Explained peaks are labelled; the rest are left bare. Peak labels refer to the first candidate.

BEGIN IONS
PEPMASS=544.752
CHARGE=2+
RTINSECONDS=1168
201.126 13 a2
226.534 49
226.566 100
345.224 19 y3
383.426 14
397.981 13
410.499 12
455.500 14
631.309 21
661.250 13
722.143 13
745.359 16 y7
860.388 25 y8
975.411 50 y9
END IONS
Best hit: IDDNGNDGLR, probability 0.99
PTMs: none; Elemental formula: C42H69N15O19; Protein: Probable transaldolase (tal, A0A1M7SV86); Residues: 133-142; Species: Fervidobacterium gondwanense; Neutral mass: 1087.489 Da; Order not shown by the fragments: N4-D7, G8-R10

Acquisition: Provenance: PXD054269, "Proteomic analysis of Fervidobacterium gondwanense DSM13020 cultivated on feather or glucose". The sample was taken from Fervidobacterium gondwanense DSM 13020. Experimental condition: strain: DSM 13020; genome: CP126501. Protein digestion was performed with trypsin. Note that the instrument was Orbitrap Exploris 480.